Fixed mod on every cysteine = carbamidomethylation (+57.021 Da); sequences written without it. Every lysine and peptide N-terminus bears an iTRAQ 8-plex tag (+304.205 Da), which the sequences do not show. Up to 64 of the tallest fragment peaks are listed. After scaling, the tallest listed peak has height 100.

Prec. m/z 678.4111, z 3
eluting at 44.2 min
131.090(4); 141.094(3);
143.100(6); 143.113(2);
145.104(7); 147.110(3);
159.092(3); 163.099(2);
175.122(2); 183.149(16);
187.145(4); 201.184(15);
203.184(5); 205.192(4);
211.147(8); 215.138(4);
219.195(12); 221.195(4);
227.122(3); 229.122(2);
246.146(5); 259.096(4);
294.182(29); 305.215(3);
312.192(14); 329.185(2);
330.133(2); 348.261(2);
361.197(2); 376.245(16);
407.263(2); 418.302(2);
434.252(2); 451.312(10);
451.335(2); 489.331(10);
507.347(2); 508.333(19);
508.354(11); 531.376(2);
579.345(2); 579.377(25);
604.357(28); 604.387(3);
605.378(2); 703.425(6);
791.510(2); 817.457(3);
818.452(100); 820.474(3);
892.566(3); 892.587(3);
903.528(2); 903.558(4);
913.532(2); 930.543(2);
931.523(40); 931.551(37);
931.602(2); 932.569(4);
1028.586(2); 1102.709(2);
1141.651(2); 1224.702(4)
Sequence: ALDVDIPITLVAGK 99%
Monoisotopic mass: 2032.2394 Da | Precursor error: -13.7 ppm | Explained intensity: 59% | Protein: Beta-galactosidase (Ahy_B08g094098, A0A444Y7Y6) | Precursor neutral mass: 2032.211 Da
Annotated peaks:
| m/z | ion |
|---|---|
| 215.14 | internal-IT |
| 294.18 | internal-PIT-18 |
| 312.19 | internal-PIT |
| 348.26 | a1 |
| 376.25 | b1 |
| 451.31 | y1 |
| 489.33 | b2 |
| 508.33 | y2 |
| 579.38 | y3 |
| 604.36 | b3 |
| 703.43 | b4 |
| 791.51 | y5 |
| 818.45 | b5 |
| 892.59 | y6 |
| 913.53 | b6-18 |
| 931.55 | b6 |
| 1028.59 | b7 |
| 1102.71 | y8 |
| 1141.65 | b8 |
| 1224.70 | b9-18 |

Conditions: Origin (species): Arachis hypogaea. Recorded for this sample: run type: fraction series; material: shell; extract: high-pH reversed-phase peptide fraction; itraq channels: mixed treatment conditions. The enzyme used for digestion was trypsin. Mass spectrometer: TripleTOF 5600.